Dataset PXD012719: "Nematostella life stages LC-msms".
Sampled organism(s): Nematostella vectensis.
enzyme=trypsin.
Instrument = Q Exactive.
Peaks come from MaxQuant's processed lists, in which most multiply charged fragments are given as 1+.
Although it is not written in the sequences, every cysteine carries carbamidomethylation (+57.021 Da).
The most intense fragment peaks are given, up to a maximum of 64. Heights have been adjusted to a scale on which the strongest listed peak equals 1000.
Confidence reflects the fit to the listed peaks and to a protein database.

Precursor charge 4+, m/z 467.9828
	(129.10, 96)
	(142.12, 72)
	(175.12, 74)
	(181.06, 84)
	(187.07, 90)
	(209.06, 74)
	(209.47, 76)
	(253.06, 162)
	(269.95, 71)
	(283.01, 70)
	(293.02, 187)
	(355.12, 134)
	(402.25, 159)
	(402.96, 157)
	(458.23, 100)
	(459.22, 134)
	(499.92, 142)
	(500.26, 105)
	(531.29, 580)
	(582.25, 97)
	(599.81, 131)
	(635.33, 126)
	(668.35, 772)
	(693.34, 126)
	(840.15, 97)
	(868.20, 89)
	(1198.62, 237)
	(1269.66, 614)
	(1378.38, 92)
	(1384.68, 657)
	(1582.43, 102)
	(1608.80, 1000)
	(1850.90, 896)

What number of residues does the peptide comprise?
It has 15 residues.

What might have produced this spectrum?
QDQLDAHKQHHEQVR
Est. probability: 99%

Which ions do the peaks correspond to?
175.12 [y1] | 402.25 [y3] | 531.29 [y4] | 668.35 [y5] | 1198.62 [y9] | 599.81 [y9++] | 1269.66 [y10] | 635.33 [y10++] | 1384.68 [y11] | 499.92 [y12+++] | 458.23 [y7-H2O++] | 1608.80 [y13-NH3] | 355.12 [b3-NH3] | 582.25 [b5-H2O] | 187.07 [int(DA)]